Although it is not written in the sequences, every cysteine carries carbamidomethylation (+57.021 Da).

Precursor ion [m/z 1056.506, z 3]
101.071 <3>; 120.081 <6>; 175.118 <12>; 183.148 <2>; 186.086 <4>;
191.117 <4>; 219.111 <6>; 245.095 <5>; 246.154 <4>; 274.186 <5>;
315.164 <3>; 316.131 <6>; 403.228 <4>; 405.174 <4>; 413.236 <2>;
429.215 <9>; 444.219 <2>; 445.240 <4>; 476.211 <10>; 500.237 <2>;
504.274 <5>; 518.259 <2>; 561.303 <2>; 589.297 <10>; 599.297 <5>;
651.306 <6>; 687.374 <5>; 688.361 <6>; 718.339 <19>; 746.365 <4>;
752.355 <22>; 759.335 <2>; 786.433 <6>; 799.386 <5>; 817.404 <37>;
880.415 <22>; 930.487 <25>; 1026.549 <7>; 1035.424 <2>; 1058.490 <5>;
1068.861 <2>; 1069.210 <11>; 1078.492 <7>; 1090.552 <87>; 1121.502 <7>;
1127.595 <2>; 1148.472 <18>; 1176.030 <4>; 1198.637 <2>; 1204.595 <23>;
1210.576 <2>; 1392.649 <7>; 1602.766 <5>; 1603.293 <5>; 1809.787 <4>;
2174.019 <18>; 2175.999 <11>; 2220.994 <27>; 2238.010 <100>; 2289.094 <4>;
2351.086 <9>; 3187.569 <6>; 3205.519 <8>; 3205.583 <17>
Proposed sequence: AFADALEVIPM(ox)ALSENSGMNPIQTM(ox)TEVR - 0.98
Formula: C134H219N35O47S3 | Calculated monoisotopic mass: 3166.4985 Da | Matched intensity: 76% | Backbone bonds with an ion: 18 of 28 | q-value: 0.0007 | Observed mass: 3166.496 Da
Peak identities:
101.071 <3> "immonium Q"; 120.081 <6> "immonium F"; 175.118 <12> "y1"; 183.148 <2> "?"; 186.086 <4> "?";
191.117 <4> "a2"; 219.111 <6> "b2"; 245.095 <5> "int(PM(ox))"; 246.154 <4> "?"; 274.186 <5> "y2";
315.164 <3> "?"; 316.131 <6> "int(PM(ox)A)"; 403.228 <4> "y3"; 405.174 <4> "b4"; 413.236 <2> "int(ALEV)";
429.215 <9> "int(IPM(ox)A)"; 444.219 <2> "?"; 445.240 <4> "?"; 476.211 <10> "b5"; 500.237 <2> "?";
504.274 <5> "y4"; 518.259 <2> "?"; 561.303 <2> "a6"; 589.297 <10> "b6"; 599.297 <5> "?";
651.306 <6> "y5"; 687.374 <5> "?"; 688.361 <6> "y6-CH4SO"; 718.339 <19> "b7"; 746.365 <4> "?";
752.355 <22> "y6"; 759.335 <2> "?"; 786.433 <6> "?"; 799.386 <5> "b8-H2O"; 817.404 <37> "b8";
880.415 <22> "y7"; 930.487 <25> "b9"; 1026.549 <7> "y9-CH4SO"; 1035.424 <2> "?"; 1058.490 <5> "?";
1068.861 <2> "?"; 1069.210 <11> "?"; 1078.492 <7> "?"; 1090.552 <87> "y9"; 1121.502 <7> "?";
1127.595 <2> "?"; 1148.472 <18> "?"; 1176.030 <4> "?"; 1198.637 <2> "?"; 1204.595 <23> "y10";
1210.576 <2> "?"; 1392.649 <7> "y12"; 1602.766 <5> "?"; 1603.293 <5> "?"; 1809.787 <4> "y16";
2174.019 <18> "y20-CH4SO"; 2175.999 <11> "?"; 2220.994 <27> "y20-NH3"; 2238.010 <100> "y20"; 2289.094 <4> "?";
2351.086 <9> "y21"; 3187.569 <6> "?"; 3205.519 <8> "?"; 3205.583 <17> "?"

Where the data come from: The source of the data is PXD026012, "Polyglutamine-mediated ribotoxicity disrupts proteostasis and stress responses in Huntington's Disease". The study covers Homo sapiens and Mus musculus. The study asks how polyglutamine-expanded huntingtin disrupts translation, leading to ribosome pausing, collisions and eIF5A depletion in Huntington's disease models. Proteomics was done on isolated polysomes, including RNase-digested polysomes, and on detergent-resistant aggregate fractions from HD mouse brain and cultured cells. Experimental condition: method: HCD, Orbitrap MS/MS peak list (MaxQuant). The digesting enzyme was trypsin. The software merged each recognised isotope cluster into one peak at charge 1.